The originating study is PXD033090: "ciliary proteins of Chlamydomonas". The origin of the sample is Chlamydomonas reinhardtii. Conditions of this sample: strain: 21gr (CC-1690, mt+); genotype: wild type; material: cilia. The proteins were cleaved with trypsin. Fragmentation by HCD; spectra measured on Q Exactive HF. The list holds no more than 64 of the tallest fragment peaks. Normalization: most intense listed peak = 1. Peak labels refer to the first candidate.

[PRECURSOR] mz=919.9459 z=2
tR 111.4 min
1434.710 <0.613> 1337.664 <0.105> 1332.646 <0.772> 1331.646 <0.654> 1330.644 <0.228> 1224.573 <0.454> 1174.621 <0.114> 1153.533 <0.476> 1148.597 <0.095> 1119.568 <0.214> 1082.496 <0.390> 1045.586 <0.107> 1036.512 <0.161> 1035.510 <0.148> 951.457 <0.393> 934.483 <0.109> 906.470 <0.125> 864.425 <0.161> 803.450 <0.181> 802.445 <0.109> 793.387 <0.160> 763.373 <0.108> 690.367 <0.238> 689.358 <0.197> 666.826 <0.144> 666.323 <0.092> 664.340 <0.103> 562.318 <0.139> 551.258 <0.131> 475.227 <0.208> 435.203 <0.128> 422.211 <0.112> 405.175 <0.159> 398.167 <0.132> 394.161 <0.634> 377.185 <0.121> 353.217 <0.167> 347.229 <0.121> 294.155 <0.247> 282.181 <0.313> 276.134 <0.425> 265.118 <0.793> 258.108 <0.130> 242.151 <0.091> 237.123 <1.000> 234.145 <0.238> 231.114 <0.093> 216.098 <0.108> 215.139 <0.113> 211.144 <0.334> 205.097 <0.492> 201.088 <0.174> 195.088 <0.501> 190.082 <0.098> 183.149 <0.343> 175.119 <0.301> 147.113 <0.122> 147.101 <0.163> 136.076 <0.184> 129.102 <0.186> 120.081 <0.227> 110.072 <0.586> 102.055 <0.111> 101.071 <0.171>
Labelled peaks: {"y(1)": 175.119, "y(3)": 435.203, "y(6)": 763.373, "y(7)": 864.425, "y(8)": 951.457, "y(9)": 1082.496, "y(10)": 1153.533, "y(11)": 1224.573, "y(12)": 1337.664, "y(13)": 1434.710, "b(2)": 205.097, "b(3)": 276.134, "b(4)": 405.175, "a(4)": 377.185, "internal-GAE": 258.108, "internal-PLA": 282.181, "internal-PLAA": 353.217, "immonium Q": 101.071, "immonium E": 102.055, "immonium F": 120.081}
Proposed peptide: FGAEPLAAMSTTQVMER, probability 0.99
Mods: none
Chemical formula: C78H127N21O26S2
Precursor error: +3.8 ppm
Backbone bonds with an ion: 12 of 16
Protein match: NACHT domain-containing protein (CHLRE_17g723450v5, A0A2K3CQG1)
Location: 140-156
Measured neutral mass: 1837.877 Da
Order not shown by the fragments: F1-G2, T12-V14, M15-E16
Likely interfering peptide: TYELPDGQMITIGNER (2+, m/z 918.95): b(2) 265.118, b(3) 394.161, y(4) 475.227, y(6) 689.358, y(7) 802.445, y(12) 1330.644